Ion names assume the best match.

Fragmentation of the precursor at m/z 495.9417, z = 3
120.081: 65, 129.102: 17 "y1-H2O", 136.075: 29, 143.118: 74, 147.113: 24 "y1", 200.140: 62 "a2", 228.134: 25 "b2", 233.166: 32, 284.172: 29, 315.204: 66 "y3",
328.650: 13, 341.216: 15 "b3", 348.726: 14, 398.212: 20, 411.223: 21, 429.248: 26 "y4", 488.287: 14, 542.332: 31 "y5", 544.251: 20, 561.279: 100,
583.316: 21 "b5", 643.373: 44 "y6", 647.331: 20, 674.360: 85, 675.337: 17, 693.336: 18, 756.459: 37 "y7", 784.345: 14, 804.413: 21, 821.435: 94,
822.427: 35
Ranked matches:
* NLINQM(ox)LTINPAK, 0.99
Chemical formula: C64H112N18O20S | Theoretical neutral mass: 1484.8021 Da | Cleavages seen: 9 of 12 | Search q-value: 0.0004 | Measured neutral mass: 1484.803 Da | Stretches of unproven order: N1-L2, N4-Q5, P11-A12

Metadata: The biological material was derived from Rattus norvegicus. Enzyme used for proteolysis: trypsin. Fragmentation: HCD; instrument: Orbitrap Exploris 480.